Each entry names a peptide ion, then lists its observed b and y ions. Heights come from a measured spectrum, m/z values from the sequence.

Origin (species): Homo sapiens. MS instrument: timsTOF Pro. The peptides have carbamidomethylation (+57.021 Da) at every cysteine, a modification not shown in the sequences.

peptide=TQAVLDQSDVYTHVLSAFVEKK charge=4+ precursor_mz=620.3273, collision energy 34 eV
230.114   100 [b2]
275.208   75 [y2]
301.151   81 [b3]
400.219   60 [b4]
513.303   55 [b5]
650.387   81 [y5]
721.424   46 [y6]
808.456   55 [y7]
921.540   56 [y8]
925.986   75 [y16 2+]

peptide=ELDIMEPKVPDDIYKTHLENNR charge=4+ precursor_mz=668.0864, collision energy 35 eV
403.205   55 [y3]
442.223   97 [y7 2+]
532.247   46 [y4]
587.802   88 [y9 2+]
602.285   56 [b5]
645.331   86 [y5]
701.857   88 [y11 2+]
759.371   86 [y12 2+]
782.390   88 [y6]
807.897   100 [y13 2+]
857.431   100 [y14 2+]
883.438   57 [y7]
921.479   93 [y15 2+]
1055.544   53 [b9]
1174.596   36 [y9]

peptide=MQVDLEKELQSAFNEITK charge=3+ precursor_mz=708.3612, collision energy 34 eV
248.160   48 [y2]
260.106   31 [b2]
359.175   52 [b3]
361.245   48 [y3]
474.202   39 [b4]
490.287   25 [y4]
575.809   42 [y10 2+]
587.286   37 [b5]
604.330   51 [y5]
716.328   34 [b6]
751.398   62 [y6]
768.899   77 [y13 2+]
822.436   62 [y7]
825.441   28 [y14 2+]
844.423   16 [b7]
882.954   100 [y15 2+]
909.468   23 [y8]
932.489   58 [y16 2+]
996.518   57 [y17 2+]
1037.526   61 [y9]
1086.550   43 [b9]
1150.610   20 [y10]

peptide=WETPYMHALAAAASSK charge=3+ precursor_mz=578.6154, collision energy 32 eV
316.129   100 [b2]
321.177   16 [y3]
534.288   68 [y6]
605.325   44 [y7]
659.335   48 [y13 2+]
709.858   86 [y14 2+]
718.409   21 [y8]
789.446   45 [y9]
926.505   43 [y10]

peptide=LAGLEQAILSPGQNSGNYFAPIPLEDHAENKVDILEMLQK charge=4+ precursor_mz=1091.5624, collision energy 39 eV
484.277   85 [b5]
683.372   55 [b7]
796.456   62 [b8]
909.540   39 [b9]
996.572   38 [b10]
1061.546   36 [y18 2+]
1166.615   100 [y20 2+]
1202.133   80 [y21 2+]
1357.199   66 [y23 2+]
1486.247   30 [y26 2+]

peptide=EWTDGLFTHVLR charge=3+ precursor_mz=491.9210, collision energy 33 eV
288.203   63 [y2]
387.271   58 [y3]
524.330   52 [y4]
625.378   100 [y5]
772.446   71 [y6]
885.531   37 [y7]
942.552   44 [y8]
1057.579   31 [y9]

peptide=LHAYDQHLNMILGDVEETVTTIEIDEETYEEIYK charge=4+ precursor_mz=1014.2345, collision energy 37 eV
310.176   56 [y2]
489.743   80 [b8 2+]
552.303   74 [y4]
600.278   48 [b5]
668.827   19 [b11 2+]
681.345   36 [y5]
716.330   70 [y11 2+]
725.369   58 [b12 2+]
811.393   56 [b14 2+]
837.393   69 [y13 2+]
844.409   47 [y6]
860.927   100 [b15 2+]
938.441   46 [y15 2+]
945.456   31 [y7]
989.970   71 [b17 2+]
1074.499   33 [y8]
1090.028   49 [b19 2+]
1191.076   50 [b21 2+]
1203.542   25 [y9]
1223.563   45 [b10]
1312.139   58 [b23 2+]
1318.568   44 [y10]

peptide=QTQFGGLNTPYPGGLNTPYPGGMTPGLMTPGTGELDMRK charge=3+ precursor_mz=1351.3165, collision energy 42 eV
505.241   68 [b4]
552.279   64 [y10 2+]
602.803   15 [y11 2+]
724.865   98 [y13 2+]
801.903   66 [y15 2+]
947.458   26 [b9]
1023.495   17 [y20 2+]
1103.551   56 [y10]
1204.076   69 [y23 2+]
1335.640   100 [y12]
1423.188   69 [y28 2+]
1553.246   46 [y30 2+]

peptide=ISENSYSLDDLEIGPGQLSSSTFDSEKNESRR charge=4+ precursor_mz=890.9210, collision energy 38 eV
444.209   66 [b4]
815.377   100 [y14 2+]
871.919   77 [y15 2+]
935.948   68 [y16 2+]
1005.507   43 [y8]
1012.985   69 [y18 2+]
1041.496   65 [y19 2+]
1366.601   36 [b12]

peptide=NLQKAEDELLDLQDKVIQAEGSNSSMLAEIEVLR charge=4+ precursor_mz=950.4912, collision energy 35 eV
228.134   8 [b2]
288.203   87 [y2]
387.271   68 [y3]
471.785   75 [y8 2+]
516.314   85 [y4]
577.806   91 [b10 2+]
629.398   75 [y5]
635.320   83 [b11 2+]
758.441   75 [y6]
829.478   46 [y7]
926.986   60 [b16 2+]
928.437   27 [b8]
942.562   56 [y8]
983.528   88 [b17 2+]
1047.557   100 [b18 2+]
1073.602   43 [y9]
1147.597   8 [b20 2+]
1160.634   42 [y10]
1219.624   81 [b22 2+]
1361.709   28 [y12]

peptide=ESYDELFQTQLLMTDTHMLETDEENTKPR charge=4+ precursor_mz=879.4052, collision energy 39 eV
272.172   76 [y2]
400.267   51 [y3]
545.262   100 [y9 2+]
609.784   87 [y10 2+]
615.357   65 [y5]
624.215   45 [b5]
737.299   67 [b6]
744.400   34 [y6]
800.375   60 [y13 2+]
873.442   83 [y7]
884.367   54 [b7]
908.413   66 [y15 2+]
958.936   77 [y16 2+]
988.469   71 [y8]
1024.457   94 [y17 2+]
1080.999   56 [y18 2+]
1089.517   51 [y9]
1137.541   98 [y19 2+]
1201.570   39 [y20 2+]
1241.532   7 [b10]
1252.094   79 [y21 2+]
1316.123   70 [y22 2+]

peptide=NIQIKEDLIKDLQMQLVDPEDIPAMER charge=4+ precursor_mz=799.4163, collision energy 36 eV
302.150   63 [y5 2+]
356.193   31 [b3]
435.202   39 [y3]
506.239   41 [y4]
529.253   83 [y9 2+]
586.766   44 [y10 2+]
597.372   33 [b5]
603.292   75 [y5]
712.411   49 [b12 2+]
716.376   32 [y6]
726.414   56 [b6]
776.441   32 [b13 2+]
831.403   30 [y7]
841.441   67 [b7]
841.961   38 [b14 2+]
905.990   47 [b15 2+]
954.525   26 [b8]
960.445   29 [y8]
962.532   100 [b16 2+]
1012.066   56 [b17 2+]
1057.498   78 [y9]
1067.609   26 [b9]
1069.580   94 [b18 2+]
1172.525   43 [y10]
1271.594   25 [y11]

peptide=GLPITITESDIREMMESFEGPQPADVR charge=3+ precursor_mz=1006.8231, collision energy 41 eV
268.166   38 [b3]
274.187   50 [y2]
389.214   48 [y3]
391.711   19 [y7 2+]
460.251   50 [y4]
484.743   57 [y9 2+]
557.304   56 [y5]
595.381   37 [b6]
601.794   79 [y11 2+]
696.429   29 [b7]
713.383   46 [b13 2+]
782.416   51 [y7]
797.355   26 [y14 2+]
825.472   49 [b8]
839.437   65 [y8]
844.423   27 [b15 2+]
861.877   48 [y15 2+]
908.945   43 [b16 2+]
912.504   35 [b9]
939.927   36 [y16 2+]
952.461   46 [b17 2+]
968.480   100 [y9]
996.469   38 [y17 2+]
1027.531   5 [b10]
1053.983   35 [y18 2+]
1097.499   45 [y19 2+]
1119.027   49 [b20 2+]
1162.020   38 [y20 2+]
1212.544   49 [y21 2+]
1269.086   55 [y22 2+]
1319.610   36 [y23 2+]